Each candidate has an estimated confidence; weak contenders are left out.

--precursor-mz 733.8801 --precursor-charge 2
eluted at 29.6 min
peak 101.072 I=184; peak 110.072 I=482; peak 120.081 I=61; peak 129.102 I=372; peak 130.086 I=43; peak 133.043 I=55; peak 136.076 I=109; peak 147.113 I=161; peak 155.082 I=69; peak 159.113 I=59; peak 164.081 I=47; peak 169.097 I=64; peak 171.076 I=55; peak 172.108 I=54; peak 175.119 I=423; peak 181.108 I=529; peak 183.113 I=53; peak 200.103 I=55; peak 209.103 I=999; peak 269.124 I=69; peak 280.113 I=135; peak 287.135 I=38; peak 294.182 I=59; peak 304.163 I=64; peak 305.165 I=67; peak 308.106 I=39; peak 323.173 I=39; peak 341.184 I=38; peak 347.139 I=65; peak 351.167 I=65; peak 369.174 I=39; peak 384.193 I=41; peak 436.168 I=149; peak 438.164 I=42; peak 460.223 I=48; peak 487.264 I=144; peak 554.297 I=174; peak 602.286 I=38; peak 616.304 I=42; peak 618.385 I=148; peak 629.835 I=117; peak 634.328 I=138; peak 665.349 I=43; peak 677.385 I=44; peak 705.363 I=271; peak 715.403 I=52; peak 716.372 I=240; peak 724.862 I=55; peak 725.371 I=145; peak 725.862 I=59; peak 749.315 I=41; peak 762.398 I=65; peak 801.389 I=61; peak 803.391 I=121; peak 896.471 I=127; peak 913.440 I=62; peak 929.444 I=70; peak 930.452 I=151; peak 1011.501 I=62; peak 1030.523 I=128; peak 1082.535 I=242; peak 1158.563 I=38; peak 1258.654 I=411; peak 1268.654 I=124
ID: HAPAVTQHAPYFK - 0.99
Mods: none
Chemical formula: C69H99N19O17
Error: -0.7 ppm
Share of listed intensity explained: 54%
Bonds covered: 6 of 12
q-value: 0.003
Order not fixed by the main ion series: P3-Q7, H8-A9, P10-Y11
Peak assignments:
147.113 y1
294.182 y2
554.297 y4
762.398 y6
1258.654 y11
629.835 y11^2
665.349 y12^2
209.103 b2
705.363 b7
129.102 y1-18
130.086 y1-17
181.108 a2
724.862 precursor-18^2
725.371 precursor-17^2
169.097 int AP
634.328 int PAVTQH
101.072 imm. Q
110.072 imm. H
120.081 imm. F
136.076 imm. Y

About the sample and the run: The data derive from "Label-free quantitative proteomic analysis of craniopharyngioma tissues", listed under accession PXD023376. This sample is of Homo sapiens origin. Conditions of this sample: material: tumor tissue; clinical group: adamantinomatous craniopharyngioma. Peptides were produced with trypsin as the protease. Acquisition details: instrument Q Exactive Plus, fragmentation HCD.